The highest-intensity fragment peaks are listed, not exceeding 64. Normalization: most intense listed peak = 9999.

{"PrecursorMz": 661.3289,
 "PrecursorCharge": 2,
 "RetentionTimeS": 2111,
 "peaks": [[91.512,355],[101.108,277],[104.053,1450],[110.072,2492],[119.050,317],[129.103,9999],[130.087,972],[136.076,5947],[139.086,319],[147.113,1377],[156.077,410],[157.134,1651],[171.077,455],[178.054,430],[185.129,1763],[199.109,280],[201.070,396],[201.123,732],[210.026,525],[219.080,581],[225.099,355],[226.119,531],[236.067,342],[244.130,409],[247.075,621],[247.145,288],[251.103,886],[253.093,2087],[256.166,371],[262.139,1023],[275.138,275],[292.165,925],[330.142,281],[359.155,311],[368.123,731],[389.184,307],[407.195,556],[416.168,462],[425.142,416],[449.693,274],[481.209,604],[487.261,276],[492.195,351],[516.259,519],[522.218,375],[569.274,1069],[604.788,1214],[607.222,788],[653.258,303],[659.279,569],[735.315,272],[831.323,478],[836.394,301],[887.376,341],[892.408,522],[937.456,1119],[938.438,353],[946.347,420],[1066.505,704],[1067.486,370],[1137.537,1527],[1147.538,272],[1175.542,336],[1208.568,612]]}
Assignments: 101.11: imm. K, 129.10: y1-H2O, 130.09: y1-NH3, 147.11: y1, 157.13: a2, 185.13: b2, 256.17: b3, 330.14: internal TNN, 389.18: b4-H2O, 407.20: b4, 487.26: y4, 569.27: y10^2, 604.79: y11^2, 892.41: b9, 1066.51: y9, 1137.54: y10, 1175.54: b11, 1208.57: y11
Best hit: LAAETNNVGPWK, carrying a sodium ion in place of a proton (+21.982 Da) at an undetermined site
Conf.: 90%
Other candidates: -
Precursor neutral mass: 1320.643 Da

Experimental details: The sample comes from Arabidopsis thaliana. Sample details: strain: Col-0; material: seedlings; time: 2 weeks old. The protein sample was treated with trypsin for digestion. MS2 spectra: HCD, acquired on Q Exactive.